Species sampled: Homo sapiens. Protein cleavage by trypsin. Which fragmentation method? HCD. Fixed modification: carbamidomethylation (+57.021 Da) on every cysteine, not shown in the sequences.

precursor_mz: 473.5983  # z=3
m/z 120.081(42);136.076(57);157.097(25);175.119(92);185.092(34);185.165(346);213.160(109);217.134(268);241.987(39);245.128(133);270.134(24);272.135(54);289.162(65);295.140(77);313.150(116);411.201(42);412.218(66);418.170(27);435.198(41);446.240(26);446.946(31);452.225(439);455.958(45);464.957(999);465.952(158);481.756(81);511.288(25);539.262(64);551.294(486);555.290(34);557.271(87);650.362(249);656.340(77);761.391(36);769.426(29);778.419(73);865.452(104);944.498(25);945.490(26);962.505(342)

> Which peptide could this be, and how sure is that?
VLPFPSQVVYNR
Match probability: 0.99

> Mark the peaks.
175.12: y1; 289.16: y2; 452.23: y3; 551.29: y4; 650.36: y5; 778.42: y6; 865.45: y7; 962.51: y8; 481.76: y8^2; 555.29: y9^2; 213.16: b2; 769.43: b7; 272.14: y2-NH3; 435.20: y3-NH3; 761.39: y6-NH3; 944.50: y8-H2O; 185.17: a2; 157.10: internal-PS-CO; 185.09: internal-PS; 217.13: internal-PF-CO; 245.13: internal-PF; 295.14: internal-PSQ-H2O; 313.15: internal-PSQ; 412.22: internal-PSQV; 511.29: internal-PSQVV; 557.27: internal-PFPSQ; 656.34: internal-PFPSQV; 120.08: Imm-F; 136.08: Imm-Y

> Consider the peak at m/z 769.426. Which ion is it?
That's b7 at m/z 769.426, in other words the first 7 residues (VLPFPSQ), charge 1+.